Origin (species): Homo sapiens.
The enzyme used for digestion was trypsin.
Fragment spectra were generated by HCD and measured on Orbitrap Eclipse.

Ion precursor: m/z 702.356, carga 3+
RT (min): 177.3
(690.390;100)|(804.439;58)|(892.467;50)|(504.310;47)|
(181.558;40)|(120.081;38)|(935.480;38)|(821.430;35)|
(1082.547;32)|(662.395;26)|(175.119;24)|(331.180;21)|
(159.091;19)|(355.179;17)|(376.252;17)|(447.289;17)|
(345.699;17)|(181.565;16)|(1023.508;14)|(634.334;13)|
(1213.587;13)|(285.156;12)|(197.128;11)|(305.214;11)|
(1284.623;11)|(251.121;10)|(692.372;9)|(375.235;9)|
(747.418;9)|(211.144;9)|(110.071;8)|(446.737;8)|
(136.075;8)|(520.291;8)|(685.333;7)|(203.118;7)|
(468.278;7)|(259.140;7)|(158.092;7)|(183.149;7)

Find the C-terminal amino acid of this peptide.
Arginine, written R.

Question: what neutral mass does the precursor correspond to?
Using (m/z − 1.00728) × 3, the mass is 2104.046 Da.

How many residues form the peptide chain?
The peptide is 16 residues long.

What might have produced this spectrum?
[TMTpro]-AAGWMAMFMGLNLMTR [confident, 99%]

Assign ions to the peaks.
y1	175.12
y4	520.29
y5	634.33
y6	747.42
y7	804.44
y8	935.48
y9	1082.55
y10	1213.59
y11	1284.62
b1	376.25
b2	447.29
b3	504.31
b4	690.39
b5	821.43
b6	892.47
b7	1023.51
y1-NH3	158.09
y2-NH3	259.14
a4	662.40
GLN internal	285.16
imm. F	120.08
imm. W	159.09
intact tag	305.21

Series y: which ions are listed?
y1, y4, y5, y6, y7, y8, y9, y10 and y11.

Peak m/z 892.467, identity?
The signal at m/z 892.467 corresponds to b6, namely the first 6 residues (AAGWMA), charge 1+.